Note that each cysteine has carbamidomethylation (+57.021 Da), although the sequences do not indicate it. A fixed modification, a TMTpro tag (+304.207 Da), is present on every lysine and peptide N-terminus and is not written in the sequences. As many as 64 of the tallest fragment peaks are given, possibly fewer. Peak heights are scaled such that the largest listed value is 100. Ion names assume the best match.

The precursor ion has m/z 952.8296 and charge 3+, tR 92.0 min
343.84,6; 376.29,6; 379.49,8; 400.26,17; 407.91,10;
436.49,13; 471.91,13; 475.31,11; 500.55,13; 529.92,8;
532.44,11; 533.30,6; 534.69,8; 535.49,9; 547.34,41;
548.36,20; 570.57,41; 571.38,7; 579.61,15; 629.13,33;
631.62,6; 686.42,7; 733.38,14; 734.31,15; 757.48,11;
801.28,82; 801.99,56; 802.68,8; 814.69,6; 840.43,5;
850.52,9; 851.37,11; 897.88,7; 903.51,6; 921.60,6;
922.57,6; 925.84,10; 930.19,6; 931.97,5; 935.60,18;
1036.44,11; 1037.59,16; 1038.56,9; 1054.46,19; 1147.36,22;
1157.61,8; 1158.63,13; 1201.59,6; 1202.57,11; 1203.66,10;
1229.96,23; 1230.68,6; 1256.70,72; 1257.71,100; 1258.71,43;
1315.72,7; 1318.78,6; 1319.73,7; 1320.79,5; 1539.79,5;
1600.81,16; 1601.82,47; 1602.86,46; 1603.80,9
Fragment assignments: y4 (400.26), y5 (547.34), y7 (733.38), y12++ (631.62), y13 (1318.78), y17 (1600.81), y17++ (801.28), y18++ (850.52), b1 (376.29), b2 (475.31), b3 (532.44), b5 (686.42), b5++ (343.84), b6 (757.48), b8++ (436.49), b9++ (471.91), b12 (1157.61), b13 (1256.70), b13++ (629.13), b16++ (734.31), b7++ or y8-H2O++ (407.91), y5 13C (548.36)
Call: AVGPGAGGAGSAVPGGAGPCATVSVFPGAR
How sure: 90%
PTMs: only the fixed ones; Molecular formula: C117[13C]7H199N35[15N]2O38S; Mass error: -0.1 ppm; Share of listed intensity explained: 39%; Cleavages seen: 15 of 29; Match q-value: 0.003; Source protein: Histone-arginine methyltransferase CARM1 (CARM1, Q86X55); Measured neutral mass: 2855.467 Da; Peptide ends: one end was not made by the enzyme

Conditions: Sampled organism(s): Homo sapiens. HEK293T lysate mixed with EGTA, CaCl2, MgCl2 or both, heated 42-62 °C, soluble fraction collected; reduced, alkylated, SP3 cleanup, LysC/trypsin digestion, TMTpro labelling, fractionation; Orbitrap Eclipse LC-MS/MS. Conditions of this sample: strain: HEK293T; material: cell lysate, soluble fraction after heating; treatment: thermal gradient 42-62 °C (PISA); fraction: 3. Protease: trypsin. MS/MS on Orbitrap Eclipse, fragmentation by CID. Fragments were measured at unit resolution, so match them within 0.5 m/z.